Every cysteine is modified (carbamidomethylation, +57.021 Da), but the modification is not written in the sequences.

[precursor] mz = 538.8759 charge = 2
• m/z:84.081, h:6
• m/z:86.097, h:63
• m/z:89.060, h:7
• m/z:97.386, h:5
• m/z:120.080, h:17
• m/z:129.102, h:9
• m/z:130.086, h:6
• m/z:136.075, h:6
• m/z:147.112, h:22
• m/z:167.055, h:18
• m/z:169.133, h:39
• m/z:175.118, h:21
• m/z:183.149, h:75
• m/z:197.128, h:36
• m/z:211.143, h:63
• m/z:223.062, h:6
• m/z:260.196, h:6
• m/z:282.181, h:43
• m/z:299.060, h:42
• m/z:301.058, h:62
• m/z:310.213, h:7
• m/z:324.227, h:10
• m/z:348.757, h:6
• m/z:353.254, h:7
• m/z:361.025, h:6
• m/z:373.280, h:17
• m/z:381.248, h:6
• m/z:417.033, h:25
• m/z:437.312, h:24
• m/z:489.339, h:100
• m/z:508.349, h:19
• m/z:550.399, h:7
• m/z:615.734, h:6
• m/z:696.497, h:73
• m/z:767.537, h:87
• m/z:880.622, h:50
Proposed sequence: VPLAPLILIK
Certainty: 0.99
PTMs: none | Calculated mass: 1075.7369 Da | Bonds covered: 7 of 9 | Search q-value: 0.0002 | Protein's organism: Nezara viridula | Observed mass: 1075.737 Da | Stretches of unproven order: P5-I7
What each peak is:
• m/z:84.081, h:6, label:imm. K-NH3
• m/z:86.097, h:63, label:imm. L/I
• m/z:89.060, h:7, label:?
• m/z:97.386, h:5, label:?
• m/z:120.080, h:17, label:?
• m/z:129.102, h:9, label:y1-H2O
• m/z:130.086, h:6, label:y1-NH3
• m/z:136.075, h:6, label:?
• m/z:147.112, h:22, label:y1
• m/z:167.055, h:18, label:?
• m/z:169.133, h:39, label:a2
• m/z:175.118, h:21, label:?
• m/z:183.149, h:75, label:int(PL-CO)
• m/z:197.128, h:36, label:b2
• m/z:211.143, h:63, label:int(PL)
• m/z:223.062, h:6, label:?
• m/z:260.196, h:6, label:y2
• m/z:282.181, h:43, label:int(PLA)
• m/z:299.060, h:42, label:?
• m/z:301.058, h:62, label:?
• m/z:310.213, h:7, label:b3
• m/z:324.227, h:10, label:int(PLI)
• m/z:348.757, h:6, label:y6 2+
• m/z:353.254, h:7, label:a4
• m/z:361.025, h:6, label:?
• m/z:373.280, h:17, label:y3
• m/z:381.248, h:6, label:b4
• m/z:417.033, h:25, label:?
• m/z:437.312, h:24, label:int(PLIL)
• m/z:489.339, h:100, label:y9 2+
• m/z:508.349, h:19, label:?
• m/z:550.399, h:7, label:?
• m/z:615.734, h:6, label:?
• m/z:696.497, h:73, label:y6
• m/z:767.537, h:87, label:y7
• m/z:880.622, h:50, label:y8

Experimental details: Organism(s): Nezara viridula. Proteolytic enzyme: trypsin. MS instrument: Q Exactive Plus.